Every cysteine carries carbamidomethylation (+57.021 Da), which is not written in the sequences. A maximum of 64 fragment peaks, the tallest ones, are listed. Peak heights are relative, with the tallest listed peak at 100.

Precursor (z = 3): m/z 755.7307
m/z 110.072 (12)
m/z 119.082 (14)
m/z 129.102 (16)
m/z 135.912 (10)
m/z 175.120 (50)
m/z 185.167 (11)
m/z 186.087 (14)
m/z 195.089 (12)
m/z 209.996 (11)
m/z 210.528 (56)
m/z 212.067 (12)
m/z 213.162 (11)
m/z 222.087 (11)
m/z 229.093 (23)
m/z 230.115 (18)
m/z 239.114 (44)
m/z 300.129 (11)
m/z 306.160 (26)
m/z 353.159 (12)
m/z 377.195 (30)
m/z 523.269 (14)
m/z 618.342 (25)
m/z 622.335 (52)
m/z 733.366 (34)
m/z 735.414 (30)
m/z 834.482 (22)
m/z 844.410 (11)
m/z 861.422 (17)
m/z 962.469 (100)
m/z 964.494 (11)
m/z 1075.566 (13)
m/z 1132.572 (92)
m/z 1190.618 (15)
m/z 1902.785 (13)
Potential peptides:
1. THGGIGVLVNNAGITQDQLAMR, very high
Modified residues: none; Molecular formula: C95H161N31O31S; Theoretical neutral mass: 2264.1695 Da; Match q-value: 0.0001; Source protein: 3-oxoacyl-[acyl-carrier-protein] reductase (fabG, Q0K8M1); Protein's organism: Cupriavidus necator; Precursor neutral mass: 2264.170 Da
Fragment assignments: {"immonium H": 110.072, "y1": 175.120, "internal VL-CO": 185.167, "internal NA": 186.087, "internal HG": 195.089, "internal VL": 213.162, "internal NN": 229.093, "internal TQ": 230.115, "b2": 239.114, "internal NNA": 300.129, "y2": 306.160, "b4": 353.159, "y3": 377.195, "b6": 523.269, "y5": 618.342, "b7": 622.335, "y6": 733.366, "b8": 735.414, "b9": 834.482, "y7-NH3": 844.410, "y7": 861.422, "y8": 962.469, "y9": 1075.566, "y10": 1132.572, "b13": 1190.618}

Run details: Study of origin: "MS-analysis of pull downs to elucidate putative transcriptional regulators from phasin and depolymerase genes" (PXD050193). The sample comes from Cupriavidus necator H16. Conditions of this sample: strain: Re2058/pCB113 (derived from H16); material: promoter pull-down eluate from crude protein extract; medium: mineral salts medium with canola oil and urea; treatment: promoter DNA pull-down. Digestion of the proteins employed trypsin. Measured on Q Exactive HF. Fragment m/z values are singly charged equivalents where a charge could be assigned, and as recorded otherwise.